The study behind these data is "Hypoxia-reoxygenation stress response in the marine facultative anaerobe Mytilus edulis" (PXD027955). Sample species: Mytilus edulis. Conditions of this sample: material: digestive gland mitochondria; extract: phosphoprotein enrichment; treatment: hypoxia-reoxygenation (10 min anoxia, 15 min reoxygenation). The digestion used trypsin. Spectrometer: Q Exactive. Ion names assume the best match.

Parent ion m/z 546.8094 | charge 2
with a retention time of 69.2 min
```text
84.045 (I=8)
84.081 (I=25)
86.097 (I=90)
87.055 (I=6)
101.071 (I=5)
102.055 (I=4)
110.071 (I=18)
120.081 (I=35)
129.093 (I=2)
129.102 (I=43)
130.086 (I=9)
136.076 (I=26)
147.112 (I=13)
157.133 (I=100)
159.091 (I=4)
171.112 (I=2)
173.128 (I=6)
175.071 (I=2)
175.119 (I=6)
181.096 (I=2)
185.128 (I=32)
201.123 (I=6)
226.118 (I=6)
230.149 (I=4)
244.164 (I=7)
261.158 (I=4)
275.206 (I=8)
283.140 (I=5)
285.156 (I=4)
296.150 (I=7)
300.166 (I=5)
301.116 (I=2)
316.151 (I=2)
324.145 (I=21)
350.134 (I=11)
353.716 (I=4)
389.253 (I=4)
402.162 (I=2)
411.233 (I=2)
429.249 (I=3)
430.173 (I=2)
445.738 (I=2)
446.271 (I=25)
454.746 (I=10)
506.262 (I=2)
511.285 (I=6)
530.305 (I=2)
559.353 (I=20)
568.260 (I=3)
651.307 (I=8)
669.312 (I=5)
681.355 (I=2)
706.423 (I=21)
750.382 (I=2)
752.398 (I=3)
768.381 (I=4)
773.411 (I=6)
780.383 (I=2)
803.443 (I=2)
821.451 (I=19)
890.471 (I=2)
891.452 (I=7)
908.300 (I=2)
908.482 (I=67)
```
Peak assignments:
  147.112 y1
  275.206 y2
  389.253 y3
  446.271 y4
  559.353 y5
  706.423 y6
  353.716 y6++
  821.451 y7
  411.233 y7++
  908.482 y8
  454.746 y8++
  511.285 y9++
  185.128 b2
  129.102 y1-H2O
  130.086 y1-NH3
  429.249 y4-NH3
  803.443 y7-H2O
  890.471 y8-H2O
  891.452 y8-NH3
  445.738 y8-H2O++
  157.133 a2
  244.164 a3
  171.112 int(LG)
  173.128 int(LS-CO)
  201.123 int(LS)
  261.158 int(FL)
  285.156 int(LGN)
  300.166 int(GNK)
  316.151 int(LSD)
  350.134 int(SDF)
  84.081 imm K-NH3
  86.097 imm L/I
  87.055 imm N
  120.081 imm F
Candidates, best first:
1. ALSDFLGNKK (60%)
2. ALSDFIGNKK (25%)
Observed mass: 1091.604 Da